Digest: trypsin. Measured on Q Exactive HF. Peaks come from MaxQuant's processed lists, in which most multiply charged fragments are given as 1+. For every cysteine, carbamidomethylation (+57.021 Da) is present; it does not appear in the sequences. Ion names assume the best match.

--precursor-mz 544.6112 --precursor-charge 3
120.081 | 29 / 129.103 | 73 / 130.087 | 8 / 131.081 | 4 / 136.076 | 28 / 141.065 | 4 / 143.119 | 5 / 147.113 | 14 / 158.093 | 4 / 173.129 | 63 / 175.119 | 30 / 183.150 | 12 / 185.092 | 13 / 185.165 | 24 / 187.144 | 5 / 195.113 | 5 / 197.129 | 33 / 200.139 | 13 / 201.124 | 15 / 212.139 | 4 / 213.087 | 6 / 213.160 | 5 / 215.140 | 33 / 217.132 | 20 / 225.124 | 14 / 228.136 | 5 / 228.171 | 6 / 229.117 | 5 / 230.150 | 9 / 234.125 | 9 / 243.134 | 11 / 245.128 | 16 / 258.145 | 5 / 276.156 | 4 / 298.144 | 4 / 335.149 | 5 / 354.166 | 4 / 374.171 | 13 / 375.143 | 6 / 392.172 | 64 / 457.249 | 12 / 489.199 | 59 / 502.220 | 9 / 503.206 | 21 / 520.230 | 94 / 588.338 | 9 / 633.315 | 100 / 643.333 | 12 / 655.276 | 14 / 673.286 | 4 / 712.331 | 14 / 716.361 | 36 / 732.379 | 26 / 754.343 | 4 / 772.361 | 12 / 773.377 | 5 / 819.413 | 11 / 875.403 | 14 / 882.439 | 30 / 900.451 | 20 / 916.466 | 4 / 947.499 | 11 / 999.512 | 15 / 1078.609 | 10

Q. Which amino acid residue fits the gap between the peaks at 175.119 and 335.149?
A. For a gap of 160.030, the match is cysteine (C) with carbamidomethylation, with residue mass 160.031.

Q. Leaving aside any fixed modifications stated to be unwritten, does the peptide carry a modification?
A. No modifications to list.

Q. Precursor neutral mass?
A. 1630.812 Da, the result of (m/z minus 1.00728) times 3.

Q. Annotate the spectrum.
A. immonium F (120.08) | y1-17 (158.09) | y1 (175.12) | int. PS (185.09) | int. VL-28 (185.17) | int. VP (197.13) | int. DP (213.09) | int. VL (213.16) | int. PF-28 (217.13) | b4-17^2 (228.14) | b2 (228.17) | int. PF (245.13) | y2 (335.15) | int. PFE (374.17) | y3-17 (375.14) | y3 (392.17) | int. PFED (489.20) | y4-18 (502.22) | y4-17 (503.21) | y4 (520.23) | y5 (633.32) | int. PFEDPS (673.29) | b6 (716.36) | y6 (732.38) | y7 (819.41) | b8-18 (882.44) | b8 (900.45) | y8 (916.47) | b9 (999.51)

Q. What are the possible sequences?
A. {"KVPFEDPSVLQGCR": "99%"}

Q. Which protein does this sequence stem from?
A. Inorganic phosphate transport protein PHO88 (BJF96_g487, A0A2J8DJU0), residues 21 to 34.